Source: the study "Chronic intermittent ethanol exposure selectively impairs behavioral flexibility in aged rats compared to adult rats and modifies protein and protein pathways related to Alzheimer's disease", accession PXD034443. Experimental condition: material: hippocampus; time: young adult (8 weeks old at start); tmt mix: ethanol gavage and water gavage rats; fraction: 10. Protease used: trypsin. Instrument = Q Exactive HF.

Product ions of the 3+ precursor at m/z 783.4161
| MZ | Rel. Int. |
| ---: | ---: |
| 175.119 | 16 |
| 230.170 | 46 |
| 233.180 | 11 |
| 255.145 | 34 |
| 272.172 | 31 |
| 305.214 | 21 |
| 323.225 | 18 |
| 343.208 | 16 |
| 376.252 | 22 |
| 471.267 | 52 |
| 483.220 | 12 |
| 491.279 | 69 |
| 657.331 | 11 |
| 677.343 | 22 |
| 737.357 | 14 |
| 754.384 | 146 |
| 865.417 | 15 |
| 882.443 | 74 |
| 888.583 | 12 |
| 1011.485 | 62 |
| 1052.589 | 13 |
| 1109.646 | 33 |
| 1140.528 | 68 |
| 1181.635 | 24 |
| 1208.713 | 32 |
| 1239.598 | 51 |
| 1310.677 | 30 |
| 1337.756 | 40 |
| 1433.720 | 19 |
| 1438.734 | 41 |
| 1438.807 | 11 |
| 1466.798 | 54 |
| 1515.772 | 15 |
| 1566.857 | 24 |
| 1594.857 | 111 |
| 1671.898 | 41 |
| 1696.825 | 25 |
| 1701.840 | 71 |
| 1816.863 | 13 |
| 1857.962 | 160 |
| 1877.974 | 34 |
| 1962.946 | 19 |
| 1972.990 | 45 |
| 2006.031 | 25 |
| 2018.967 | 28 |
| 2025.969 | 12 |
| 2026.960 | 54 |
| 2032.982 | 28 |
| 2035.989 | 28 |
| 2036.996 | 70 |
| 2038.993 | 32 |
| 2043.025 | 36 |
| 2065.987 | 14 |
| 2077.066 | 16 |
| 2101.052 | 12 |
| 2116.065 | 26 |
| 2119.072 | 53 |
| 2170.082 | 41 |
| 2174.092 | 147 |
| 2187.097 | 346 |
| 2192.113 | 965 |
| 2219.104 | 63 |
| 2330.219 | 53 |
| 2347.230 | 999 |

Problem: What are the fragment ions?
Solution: y1 = 175.119; y2 = 272.172; y3 = 343.208; y4 = 471.267; y6 = 657.331; y7 = 754.384; y8 = 882.443; y9 = 1011.485; y10 = 1140.528; y11 = 1239.598; y12 = 1671.898; y14 = 1857.962; y15 = 1972.990; b1 = 376.252; b2 = 491.279; b4 = 677.343; b5 = 1109.646; b6 = 1208.713; b7 = 1337.756; b8 = 1466.798; b9 = 1594.857; b12 = 1877.974; b13 = 2006.031; b14 = 2077.066; y2-NH3 = 255.145; y7-NH3 = 737.357; y8-NH3 = 865.417; a8 = 1438.807; a9 = 1566.857; int. PGEQA = 483.220; intact tag = 305.214

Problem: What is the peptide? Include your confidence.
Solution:
1. (+304.21)-ADGEK(+304.21)VEEQPGEQAPR 99%

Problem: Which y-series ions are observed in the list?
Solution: y1, y2, y3, y4, y6, y7, y8, y9, y10, y11, y12, y14 and y15.

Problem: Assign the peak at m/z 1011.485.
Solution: Peak m/z 1011.485 -> y9: the last 9 residues (EQPGEQAPR), charge 1+.

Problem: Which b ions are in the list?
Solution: b1, b2, b4, b5, b6, b7, b8, b9, b12, b13 and b14.